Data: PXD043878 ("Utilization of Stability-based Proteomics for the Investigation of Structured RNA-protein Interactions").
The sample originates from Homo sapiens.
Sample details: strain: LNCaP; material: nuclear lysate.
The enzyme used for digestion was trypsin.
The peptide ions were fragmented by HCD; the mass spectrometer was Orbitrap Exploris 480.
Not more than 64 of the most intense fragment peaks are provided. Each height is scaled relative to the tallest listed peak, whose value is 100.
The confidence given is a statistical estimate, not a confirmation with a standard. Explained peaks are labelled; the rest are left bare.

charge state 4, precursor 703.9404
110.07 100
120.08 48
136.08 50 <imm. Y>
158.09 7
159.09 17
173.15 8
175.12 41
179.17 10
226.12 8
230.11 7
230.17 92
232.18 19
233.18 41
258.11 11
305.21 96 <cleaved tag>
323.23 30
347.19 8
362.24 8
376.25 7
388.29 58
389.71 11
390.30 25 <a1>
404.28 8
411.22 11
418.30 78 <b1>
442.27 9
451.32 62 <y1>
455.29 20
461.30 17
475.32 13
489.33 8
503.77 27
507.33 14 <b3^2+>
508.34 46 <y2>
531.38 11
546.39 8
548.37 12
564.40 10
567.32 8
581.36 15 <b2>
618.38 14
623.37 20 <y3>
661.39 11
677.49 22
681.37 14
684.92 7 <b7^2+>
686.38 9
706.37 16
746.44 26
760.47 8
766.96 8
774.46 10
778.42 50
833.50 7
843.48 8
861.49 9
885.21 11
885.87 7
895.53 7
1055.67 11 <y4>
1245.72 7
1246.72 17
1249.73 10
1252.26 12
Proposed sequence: [+304.2071]-IYK[+304.2071]IGQGYLIK[+304.2071]DGK[+304.2071] [confident, 99%]
Formula: C107[13C]28H222N22[15N]8O32
Calculated monoisotopic mass: 2811.7369 Da
Error: -1.6 ppm
Cleavages seen: 8 of 13
Species: Homo sapiens